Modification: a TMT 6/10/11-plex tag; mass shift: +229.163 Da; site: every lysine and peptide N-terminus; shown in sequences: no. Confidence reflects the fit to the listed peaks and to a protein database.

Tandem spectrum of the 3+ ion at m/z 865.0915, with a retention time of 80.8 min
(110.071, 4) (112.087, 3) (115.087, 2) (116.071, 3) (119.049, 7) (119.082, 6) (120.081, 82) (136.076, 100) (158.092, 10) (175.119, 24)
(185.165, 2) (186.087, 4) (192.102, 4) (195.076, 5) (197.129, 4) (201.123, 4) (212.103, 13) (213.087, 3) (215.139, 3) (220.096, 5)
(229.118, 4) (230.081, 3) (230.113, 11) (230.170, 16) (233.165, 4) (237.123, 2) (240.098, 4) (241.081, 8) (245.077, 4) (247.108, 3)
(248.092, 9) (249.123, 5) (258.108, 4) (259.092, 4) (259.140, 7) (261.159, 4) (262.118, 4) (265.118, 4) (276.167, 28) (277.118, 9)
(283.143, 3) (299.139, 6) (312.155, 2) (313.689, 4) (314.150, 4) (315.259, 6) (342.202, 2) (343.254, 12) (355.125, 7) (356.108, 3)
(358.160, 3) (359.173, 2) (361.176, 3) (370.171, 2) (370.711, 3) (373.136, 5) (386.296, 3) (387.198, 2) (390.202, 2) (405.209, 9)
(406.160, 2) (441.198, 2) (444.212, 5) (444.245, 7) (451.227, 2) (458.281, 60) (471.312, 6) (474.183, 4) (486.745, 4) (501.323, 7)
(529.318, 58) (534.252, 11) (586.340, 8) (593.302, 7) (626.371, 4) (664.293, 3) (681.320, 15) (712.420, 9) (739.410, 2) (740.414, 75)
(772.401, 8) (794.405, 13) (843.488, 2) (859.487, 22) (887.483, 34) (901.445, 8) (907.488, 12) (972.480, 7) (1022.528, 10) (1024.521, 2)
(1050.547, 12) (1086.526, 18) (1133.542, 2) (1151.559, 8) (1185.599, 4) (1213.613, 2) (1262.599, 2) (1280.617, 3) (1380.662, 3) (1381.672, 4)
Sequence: LDAPNFYYTQEDILFEETR
Confidence: very high, 99%
Calculated monoisotopic mass: 2592.2587 Da | Precursor error: -2.3 ppm | Matched intensity: 79% | Cleavages seen: 16 of 18 | Protein match: Mitochondrial peripheral inner membrane protein (KIW84_051391, A0A9D4WPD0) | Protein positions: 173-191 | Species: Pisum sativum | Observed mass: 2592.253 Da | Residues whose order the peaks leave open: T9-Q10, E11-D12
Peaks accounted for: Y immonium 136.08, F immonium 120.08, b5 740.41, b2 458.28, b3 529.32, b6 887.48, y2 276.17, y1 175.12, a6 859.49, intact tag 230.17, y5 681.32, y6 794.41, int PN 212.10, b1 343.25, y7 907.49, b7 1050.55, int TQ 230.11, y4 534.25, y1-NH3 158.09, a5 712.42, y3 405.21, int FE 277.12, y9 1151.56, int EE-H2O 241.08, y2-NH3 259.14, int QED-H2O 355.13, a3 501.32, a1 315.26, int QED 373.14, int FE-CO 249.12, int LF-CO 233.17, int TQED 474.18, int DI 229.12, int DI-CO 201.12, b4 626.37, int QE-H2O 240.10, int YT 265.12, int ED 245.08, int EE 259.09, int LF 261.16, y11 iso1 1381.67, int QE 258.11, int NF 262.12, int EDI 358.16, y11 1380.66, int YT-H2O 247.11, R-NH3 immonium 112.09, y5-NH3 664.29, int LFE 390.20, int YT-CO 237.12, int DIL 342.20, y9-H2O 1133.54, y3-H2O 387.20, y10-NH3 1262.60, b8 1213.61, int FEE 406.16, int PNF 359.17

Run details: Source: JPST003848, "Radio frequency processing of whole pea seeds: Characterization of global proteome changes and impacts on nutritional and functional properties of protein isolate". Sample species: Lathyrus oleraceus subsp. oleraceus. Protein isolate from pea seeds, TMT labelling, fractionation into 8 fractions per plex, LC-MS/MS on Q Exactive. The proteins had been digested by trypsin. The instrument in this experiment was Q Exactive; ions were fragmented by HCD.